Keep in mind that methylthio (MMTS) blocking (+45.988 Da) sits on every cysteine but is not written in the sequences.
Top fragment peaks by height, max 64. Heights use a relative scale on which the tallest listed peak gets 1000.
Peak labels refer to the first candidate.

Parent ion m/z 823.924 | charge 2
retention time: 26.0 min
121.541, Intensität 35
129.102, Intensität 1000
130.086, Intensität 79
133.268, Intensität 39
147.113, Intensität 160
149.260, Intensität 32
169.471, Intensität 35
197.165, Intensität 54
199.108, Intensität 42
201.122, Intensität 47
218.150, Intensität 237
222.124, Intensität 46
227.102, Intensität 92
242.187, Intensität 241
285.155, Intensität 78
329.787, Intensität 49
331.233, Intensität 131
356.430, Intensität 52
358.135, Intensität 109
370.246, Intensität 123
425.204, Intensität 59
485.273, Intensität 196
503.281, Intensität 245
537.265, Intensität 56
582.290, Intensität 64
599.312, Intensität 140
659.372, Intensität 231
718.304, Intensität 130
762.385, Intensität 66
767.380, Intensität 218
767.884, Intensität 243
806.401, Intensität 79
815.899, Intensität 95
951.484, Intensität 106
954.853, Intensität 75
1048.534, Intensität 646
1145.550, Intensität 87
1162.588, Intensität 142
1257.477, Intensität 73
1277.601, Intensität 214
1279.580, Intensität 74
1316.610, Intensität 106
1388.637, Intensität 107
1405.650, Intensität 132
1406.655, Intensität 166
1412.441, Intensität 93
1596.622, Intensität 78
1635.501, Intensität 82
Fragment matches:
m/z 147.113: y1 +K
m/z 218.150: y2 +A
m/z 331.233: y3 +I
m/z 503.281: y5 +GD
m/z 659.372: y7 +GV
m/z 951.484: y9 +EY
m/z 1048.534: y10 +P
m/z 1162.588: y11 +N
m/z 1277.601: y12 +D
m/z 1405.650: y13 +Q
m/z 767.380: y14++ +K
m/z 242.187: b2 +IK
m/z 370.246: b3 +Q
m/z 485.273: b4 +D
m/z 599.312: b5 +N
m/z 1316.610: b12
m/z 129.102: y1-H2O
m/z 130.086: y1-NH3
m/z 201.122: y2-NH3
m/z 1145.550: y11-NH3
m/z 1388.637: y13-NH3
m/z 582.290: b5-NH3
m/z 199.108: PE-CO internal
m/z 227.102: PE internal
m/z 358.135: QDN internal
m/z 767.884: y14++ iso1
m/z 1406.655: y13 iso1
Top hit: IKQDNPEYGVGDIAK
Certainty: 99%
Alternative assignments: none in contention
Modified residues: none
Chemical formula: C72H115N19O25
Share of listed intensity explained: 79%
Backbone bonds with an ion: 11 of 14
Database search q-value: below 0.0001
Source protein: Uncharacterized protein LOC103524935 isoform X1 (LOC103524935, A0A1S3DUL1)
Position in protein: 247-261
Organism: Diaphorina citri
Observed mass: 1645.833 Da

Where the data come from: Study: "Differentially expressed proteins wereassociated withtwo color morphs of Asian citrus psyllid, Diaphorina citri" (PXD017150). Organism of origin: Diaphorina citri. Enzyme: trypsin. Spectrometer: Q Exactive.